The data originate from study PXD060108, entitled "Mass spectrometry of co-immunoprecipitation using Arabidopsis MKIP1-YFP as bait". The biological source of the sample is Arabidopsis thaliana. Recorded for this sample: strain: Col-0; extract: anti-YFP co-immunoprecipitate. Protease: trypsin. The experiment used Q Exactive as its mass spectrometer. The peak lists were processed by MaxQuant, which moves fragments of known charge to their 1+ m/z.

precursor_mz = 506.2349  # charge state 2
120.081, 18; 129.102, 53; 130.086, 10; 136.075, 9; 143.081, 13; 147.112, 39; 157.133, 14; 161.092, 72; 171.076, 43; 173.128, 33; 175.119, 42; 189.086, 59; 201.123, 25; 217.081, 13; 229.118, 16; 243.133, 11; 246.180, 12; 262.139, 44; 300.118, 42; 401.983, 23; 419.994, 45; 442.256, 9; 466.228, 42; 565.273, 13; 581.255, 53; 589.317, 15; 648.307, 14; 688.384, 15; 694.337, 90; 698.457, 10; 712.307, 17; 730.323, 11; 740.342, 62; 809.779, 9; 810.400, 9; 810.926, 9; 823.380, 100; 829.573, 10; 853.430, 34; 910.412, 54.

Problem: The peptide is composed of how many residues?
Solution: 9 amino acid residues.

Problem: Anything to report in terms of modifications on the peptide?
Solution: No, none to report.

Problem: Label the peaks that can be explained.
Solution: 147.112: y1, 262.139: y2, 466.228: y4, 581.255: y5, 694.337: y6, 823.380: y7, 910.412: y8, 189.086: b2, 129.102: y1-H2O, 130.086: y1-NH3, 171.076: b2-H2O, 300.118: b3-H2O, 161.092: a2, 201.123: LD-CO internal, 217.081: SE internal, 229.118: LD internal, 243.133: EL internal, 120.081: imm(F)

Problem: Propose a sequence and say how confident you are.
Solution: TSELDGFDK (prob. 99%)

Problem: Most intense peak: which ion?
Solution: For m/z 823.380, the assignment is y7: the last 7 residues (ELDGFDK), charge 1+.

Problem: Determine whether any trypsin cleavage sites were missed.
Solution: No missed cleavages.

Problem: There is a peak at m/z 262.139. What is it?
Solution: m/z 262.139 is identified as y2, representing the last 2 residues (DK), charge 1+.